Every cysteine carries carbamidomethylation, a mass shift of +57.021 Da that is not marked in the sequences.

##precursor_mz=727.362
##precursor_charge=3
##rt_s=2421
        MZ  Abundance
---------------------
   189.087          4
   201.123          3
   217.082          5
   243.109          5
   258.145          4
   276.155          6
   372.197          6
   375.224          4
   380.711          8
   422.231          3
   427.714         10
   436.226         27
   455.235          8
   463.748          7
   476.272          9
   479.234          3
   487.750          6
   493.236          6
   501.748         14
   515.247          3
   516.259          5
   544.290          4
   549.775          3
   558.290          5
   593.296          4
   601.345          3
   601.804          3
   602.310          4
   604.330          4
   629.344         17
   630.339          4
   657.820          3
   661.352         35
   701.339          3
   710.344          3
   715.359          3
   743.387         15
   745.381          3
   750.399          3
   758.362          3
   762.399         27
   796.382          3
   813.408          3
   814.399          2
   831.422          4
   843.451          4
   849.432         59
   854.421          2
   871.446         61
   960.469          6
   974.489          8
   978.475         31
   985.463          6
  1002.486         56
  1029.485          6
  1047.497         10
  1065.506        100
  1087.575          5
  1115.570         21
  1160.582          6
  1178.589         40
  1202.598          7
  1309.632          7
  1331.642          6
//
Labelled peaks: 276.16 y2; 375.22 y3; 476.27 y4; 604.33 y5; 661.35 y6; 762.40 y7; 849.43 y8; 978.48 y9; 1065.51 y10; 1178.59 y11; 1309.63 y12; 516.26 b4; 629.34 b5; 743.39 b6; 372.20 b6++; 871.45 b7; 436.23 b7++; 1002.49 b8; 501.75 b8++; 1115.57 b9; 558.29 b9++; 1202.60 b10; 601.80 b10++; 1331.64 b11; 258.15 y2-H2O; 831.42 y8-H2O; 960.47 y9-H2O; 1047.50 y10-H2O; 1160.58 y11-H2O; 710.34 y13-H2O++; 854.42 b7-NH3; 427.71 b7-NH3++; 985.46 b8-NH3; 493.24 b8-NH3++; 549.78 b9-NH3++; 593.30 b10-NH3++; 601.35 a5; 843.45 a7; 974.49 a8; 1087.58 a9; 189.09 int ST; 201.12 int LS; 217.08 int SE; 243.11 int NQ; 602.31 b10++ isotope
Proposed sequence: MRDLLNQMLSESTGQTVEK
P(correct): 99%
Modified residues: none | Chemical formula: C89H154N26O33S2 | Calculated monoisotopic mass: 2179.0613 Da | Bonds covered: 14 of 18 | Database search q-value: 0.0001 | Species: Ferrimicrobium acidiphilum

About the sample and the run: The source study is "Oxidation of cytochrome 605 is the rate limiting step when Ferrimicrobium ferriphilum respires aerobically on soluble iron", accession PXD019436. Sampled organism(s): Ferrimicrobium acidiphilum DSM 19497. Protease for the digest: trypsin. Spectra were recorded on Orbitrap Fusion using HCD fragmentation.